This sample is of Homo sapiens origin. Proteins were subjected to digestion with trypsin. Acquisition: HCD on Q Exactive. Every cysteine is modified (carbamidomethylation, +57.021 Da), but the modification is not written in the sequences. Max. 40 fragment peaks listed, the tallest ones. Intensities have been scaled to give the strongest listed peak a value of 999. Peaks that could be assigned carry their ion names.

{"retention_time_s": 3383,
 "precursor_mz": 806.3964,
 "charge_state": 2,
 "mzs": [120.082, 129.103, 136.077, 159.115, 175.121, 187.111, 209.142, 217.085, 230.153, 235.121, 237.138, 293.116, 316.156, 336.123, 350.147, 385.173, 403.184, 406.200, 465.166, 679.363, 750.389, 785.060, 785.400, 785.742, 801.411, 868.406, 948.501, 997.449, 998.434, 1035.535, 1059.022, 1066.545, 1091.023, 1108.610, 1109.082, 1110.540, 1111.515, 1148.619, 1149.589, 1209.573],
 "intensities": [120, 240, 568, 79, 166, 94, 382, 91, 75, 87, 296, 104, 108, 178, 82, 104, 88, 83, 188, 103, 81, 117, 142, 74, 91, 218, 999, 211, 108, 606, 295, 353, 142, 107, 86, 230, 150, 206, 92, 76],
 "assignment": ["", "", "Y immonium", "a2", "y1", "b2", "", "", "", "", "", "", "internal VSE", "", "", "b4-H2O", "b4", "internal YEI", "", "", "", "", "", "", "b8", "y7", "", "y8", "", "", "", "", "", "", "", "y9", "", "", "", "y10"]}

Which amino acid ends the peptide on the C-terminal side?
Arginine, i.e. R.

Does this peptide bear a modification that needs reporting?
No, there is none to report.

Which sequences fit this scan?
SVSEVIEGYEIACR
Probability: 99%
Not ruled out: none in contention

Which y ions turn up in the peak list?
y1, y7, y8, y9 and y10.